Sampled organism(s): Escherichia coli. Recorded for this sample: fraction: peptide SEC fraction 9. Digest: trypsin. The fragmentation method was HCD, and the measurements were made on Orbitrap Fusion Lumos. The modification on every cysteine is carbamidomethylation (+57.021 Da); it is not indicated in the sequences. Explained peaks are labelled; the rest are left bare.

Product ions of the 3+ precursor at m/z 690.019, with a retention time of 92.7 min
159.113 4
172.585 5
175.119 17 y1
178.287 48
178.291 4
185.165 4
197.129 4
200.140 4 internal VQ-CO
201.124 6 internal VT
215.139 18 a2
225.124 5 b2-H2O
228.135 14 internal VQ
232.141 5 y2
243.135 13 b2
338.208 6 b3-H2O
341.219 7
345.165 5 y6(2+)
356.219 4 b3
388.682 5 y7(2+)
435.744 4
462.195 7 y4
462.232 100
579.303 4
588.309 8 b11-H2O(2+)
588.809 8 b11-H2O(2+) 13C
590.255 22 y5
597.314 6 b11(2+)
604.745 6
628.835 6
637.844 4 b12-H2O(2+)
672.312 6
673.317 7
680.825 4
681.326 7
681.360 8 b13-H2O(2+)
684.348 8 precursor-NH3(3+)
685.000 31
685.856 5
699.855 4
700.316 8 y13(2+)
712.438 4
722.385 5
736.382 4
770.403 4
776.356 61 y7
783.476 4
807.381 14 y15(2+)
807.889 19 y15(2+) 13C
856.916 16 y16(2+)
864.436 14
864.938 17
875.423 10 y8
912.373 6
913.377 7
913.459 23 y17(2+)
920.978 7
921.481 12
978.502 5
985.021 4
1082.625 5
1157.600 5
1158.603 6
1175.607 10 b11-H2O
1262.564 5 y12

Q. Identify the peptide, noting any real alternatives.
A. EIIVTIHADNSVSVQDDGR, high

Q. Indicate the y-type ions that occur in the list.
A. y1, y2, y4, y5, y6, y7, y8, y12, y13, y15, y16 and y17.

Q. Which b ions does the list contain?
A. b2, b3 and b11.